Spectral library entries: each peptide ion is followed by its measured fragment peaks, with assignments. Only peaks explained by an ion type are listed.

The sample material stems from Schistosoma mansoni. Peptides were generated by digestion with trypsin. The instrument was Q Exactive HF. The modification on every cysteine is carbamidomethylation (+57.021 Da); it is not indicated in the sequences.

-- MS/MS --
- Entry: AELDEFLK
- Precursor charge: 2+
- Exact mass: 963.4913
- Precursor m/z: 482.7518
84.045 96 = imm. E-H2O;
84.081 119 = imm. K-NH3;
86.097 999 = imm. L/I;
102.055 523 = imm. E;
120.081 346 = imm. F;
129.102 161 = y1-H2O;
130.086 109 = y1-NH3;
147.113 284 = y1;
173.092 949 = a2;
201.087 391 = b2;
201.123 171 = internal LD-CO;
229.118 215 = internal LD;
233.164 51 = internal FL-CO;
242.186 34 = y2-H2O;
245.076 204 = internal DE;
260.196 264 = y2;
261.159 30 = internal FL;
277.118 82 = internal EF;
340.150 38 = internal ELD-H2O;
358.160 270 = internal ELD;
392.144 251 = internal DEF;
407.265 181 = y3;
505.229 245 = internal LDEF;
518.298 90 = y4-H2O;
536.306 241 = y4;
651.332 442 = y5;
764.418 810 = y6;
875.456 35 = y7-H2O;
893.457 31 = y7
Assignment confidence: almost certain